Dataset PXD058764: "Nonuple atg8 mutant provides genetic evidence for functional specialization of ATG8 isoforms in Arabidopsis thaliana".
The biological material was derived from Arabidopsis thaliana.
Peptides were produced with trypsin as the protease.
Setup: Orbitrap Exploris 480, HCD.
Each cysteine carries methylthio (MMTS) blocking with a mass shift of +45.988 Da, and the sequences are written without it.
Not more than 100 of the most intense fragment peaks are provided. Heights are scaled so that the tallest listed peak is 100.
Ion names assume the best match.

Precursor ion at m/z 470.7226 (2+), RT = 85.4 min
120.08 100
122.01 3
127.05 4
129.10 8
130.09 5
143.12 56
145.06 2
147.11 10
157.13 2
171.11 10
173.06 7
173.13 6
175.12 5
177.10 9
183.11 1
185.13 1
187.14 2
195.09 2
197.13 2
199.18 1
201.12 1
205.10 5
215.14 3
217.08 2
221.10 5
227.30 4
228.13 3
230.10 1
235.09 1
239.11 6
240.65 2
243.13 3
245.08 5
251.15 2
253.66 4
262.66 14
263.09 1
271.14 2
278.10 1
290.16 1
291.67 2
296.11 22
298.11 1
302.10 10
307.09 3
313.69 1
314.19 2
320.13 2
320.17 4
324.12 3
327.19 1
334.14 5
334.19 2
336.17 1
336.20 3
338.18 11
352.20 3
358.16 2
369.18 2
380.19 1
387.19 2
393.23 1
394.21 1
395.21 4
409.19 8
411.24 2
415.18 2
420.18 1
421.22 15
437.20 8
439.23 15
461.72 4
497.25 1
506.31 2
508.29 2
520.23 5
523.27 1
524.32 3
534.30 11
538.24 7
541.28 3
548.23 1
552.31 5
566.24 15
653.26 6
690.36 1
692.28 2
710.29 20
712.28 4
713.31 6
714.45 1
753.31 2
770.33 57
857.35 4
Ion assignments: 175.12 y1 | 324.12 y2 | 437.20 y3 | 566.24 y4 | 713.31 y5 | 770.33 y6 | 171.11 b2 | 228.13 b3 | 307.09 y2-NH3 | 420.18 y3-NH3 | 548.23 y4-H2O | 753.31 y6-NH3 | 143.12 a2 | 461.72 precursor-H2O++ | 177.10 internal GF-CO | 205.10 internal GF | 215.14 internal EI-CO | 235.09 internal IC-CO | 243.13 internal EI | 263.09 internal IC | 334.14 internal GFE | 120.08 imm(F)
Putative peptide: GIGFEICR (high)
Mods: only the fixed ones
Elemental formula: C40H65N11O11S2
Monoisotopic mass: 939.4306 Da
Share of listed intensity explained: 50%
Precursor neutral mass: 939.431 Da
Order not fixed by the main ion series: G1-I2